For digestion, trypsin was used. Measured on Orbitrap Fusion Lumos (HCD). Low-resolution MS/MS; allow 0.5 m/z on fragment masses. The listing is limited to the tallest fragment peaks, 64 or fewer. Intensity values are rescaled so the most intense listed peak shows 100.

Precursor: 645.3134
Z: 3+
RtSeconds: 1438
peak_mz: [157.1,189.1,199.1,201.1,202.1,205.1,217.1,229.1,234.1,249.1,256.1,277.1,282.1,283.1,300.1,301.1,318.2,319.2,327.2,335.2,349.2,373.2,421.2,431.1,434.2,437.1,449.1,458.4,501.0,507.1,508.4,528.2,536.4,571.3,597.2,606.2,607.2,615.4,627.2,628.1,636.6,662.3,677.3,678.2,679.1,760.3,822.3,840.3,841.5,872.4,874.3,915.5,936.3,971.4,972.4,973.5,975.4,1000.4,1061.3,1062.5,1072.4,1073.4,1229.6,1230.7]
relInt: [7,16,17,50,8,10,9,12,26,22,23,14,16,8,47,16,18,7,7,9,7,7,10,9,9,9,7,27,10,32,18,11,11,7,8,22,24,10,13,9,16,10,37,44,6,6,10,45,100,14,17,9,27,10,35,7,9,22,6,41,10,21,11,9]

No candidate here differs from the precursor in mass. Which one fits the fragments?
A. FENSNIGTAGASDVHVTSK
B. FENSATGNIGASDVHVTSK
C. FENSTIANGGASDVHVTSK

(A)

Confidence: firm, 99%
Fragment matches:
* 217.1 = y2-NH3
* 234.1 = y2
* 249.1 = a2
* 277.1 = b2
* 318.2 = y3-NH3
* 335.2 = y3
* 373.2 = b3-H2O
* 434.2 = y4
* 501.0 = y10^2
* 536.4 = y11^2
* 571.3 = y5
* 615.4 = y13^2
* 677.3 = a6
* 872.4 = y8
* 1000.4 = y10
* 1062.5 = b11
* 1229.6 = y13
* 1230.7 = y13 iso1